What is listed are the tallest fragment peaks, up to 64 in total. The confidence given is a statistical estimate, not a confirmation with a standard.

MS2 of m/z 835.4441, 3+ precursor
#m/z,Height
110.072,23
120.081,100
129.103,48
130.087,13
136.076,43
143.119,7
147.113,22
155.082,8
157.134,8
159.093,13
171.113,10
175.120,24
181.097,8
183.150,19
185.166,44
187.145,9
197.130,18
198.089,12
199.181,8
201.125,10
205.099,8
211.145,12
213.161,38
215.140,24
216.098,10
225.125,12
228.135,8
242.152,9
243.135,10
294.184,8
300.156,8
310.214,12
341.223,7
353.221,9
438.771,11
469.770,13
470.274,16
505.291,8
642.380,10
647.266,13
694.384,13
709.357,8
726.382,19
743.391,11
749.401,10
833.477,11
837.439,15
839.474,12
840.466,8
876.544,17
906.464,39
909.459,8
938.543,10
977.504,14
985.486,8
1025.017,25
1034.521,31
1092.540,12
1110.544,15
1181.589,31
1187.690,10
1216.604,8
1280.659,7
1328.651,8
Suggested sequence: VIEAGANALVAGSAVFGAPDYAEAIK
Reliability: fairly confident, 90%
Runners-up: none found
Modifications: none
Chemical formula: C113H178N28O36
Calculated monoisotopic mass: 2503.2959 Da
Bond coverage: 11 of 25
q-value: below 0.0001
Residues whose order the peaks leave open: V1-I2, E3-A8, A11-A14, P19-D20, Y21-I25
What each peak is: 147.11 is y1, 694.38 is y6, 906.46 is y8, 977.50 is y9, 1034.52 is y10, 1181.59 is y11, 1280.66 is y12, 213.16 is b2, 726.38 is b8, 839.47 is b9, 938.54 is b10, 129.10 is y1-H2O, 130.09 is y1-NH3, 709.36 is b8-NH3, 185.17 is a2, 143.12 is int. VA-CO, 171.11 is int. VA, 198.09 is int. AGS-H2O, 205.10 is int. FG, 215.14 is int. IE-CO, 216.10 is int. AGS, 225.13 is int. IE-H2O, 228.14 is int. VAG, 243.14 is int. IE, 341.22 is int. LVAG, 120.08 is immonium F, 136.08 is immonium Y

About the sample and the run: The proteins were cleaved with trypsin. Fragmentation method: HCD.